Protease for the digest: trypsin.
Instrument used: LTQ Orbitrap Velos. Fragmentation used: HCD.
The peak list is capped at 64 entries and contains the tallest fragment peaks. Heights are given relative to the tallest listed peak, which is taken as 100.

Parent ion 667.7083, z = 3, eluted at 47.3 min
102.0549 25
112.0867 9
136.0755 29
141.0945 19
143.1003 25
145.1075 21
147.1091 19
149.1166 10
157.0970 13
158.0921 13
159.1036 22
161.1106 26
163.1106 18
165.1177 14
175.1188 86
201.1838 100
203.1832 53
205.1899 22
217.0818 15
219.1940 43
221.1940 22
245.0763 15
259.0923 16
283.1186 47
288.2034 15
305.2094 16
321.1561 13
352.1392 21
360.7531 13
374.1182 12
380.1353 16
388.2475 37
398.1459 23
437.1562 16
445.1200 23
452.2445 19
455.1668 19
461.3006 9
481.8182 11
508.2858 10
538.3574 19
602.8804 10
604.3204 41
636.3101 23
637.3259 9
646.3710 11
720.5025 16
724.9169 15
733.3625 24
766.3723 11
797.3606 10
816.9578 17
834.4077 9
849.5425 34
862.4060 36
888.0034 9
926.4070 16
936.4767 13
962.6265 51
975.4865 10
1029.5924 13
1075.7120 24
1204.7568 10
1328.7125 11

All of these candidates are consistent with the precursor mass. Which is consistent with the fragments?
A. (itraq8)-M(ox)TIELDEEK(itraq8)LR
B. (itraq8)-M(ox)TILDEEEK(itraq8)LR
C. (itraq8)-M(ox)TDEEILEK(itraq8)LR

C, (itraq8)-M(ox)TDEEILEK(itraq8)LR.

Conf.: 99%
Peaks accounted for:
m/z 102.05: Imm-E
m/z 112.09: Imm-R-NH3
m/z 158.09: y1-NH3
m/z 175.12: y1
m/z 288.20: y2
m/z 305.21: whole tag
m/z 360.75: y3^2
m/z 374.12: internal-DEE
m/z 452.24: b1
m/z 481.82: y5^2
m/z 538.36: y6^2
m/z 602.88: y7^2
m/z 604.32: b3-CH4SO
m/z 646.37: parent-CH4SO^3
m/z 720.50: y3
m/z 724.92: y9^2
m/z 733.36: b4-CH4SO
m/z 797.36: b4
m/z 849.54: y4
m/z 862.41: b5-CH4SO
m/z 926.41: b5
m/z 962.63: y5
m/z 975.49: b6-CH4SO
m/z 1075.71: y6
m/z 1204.76: y7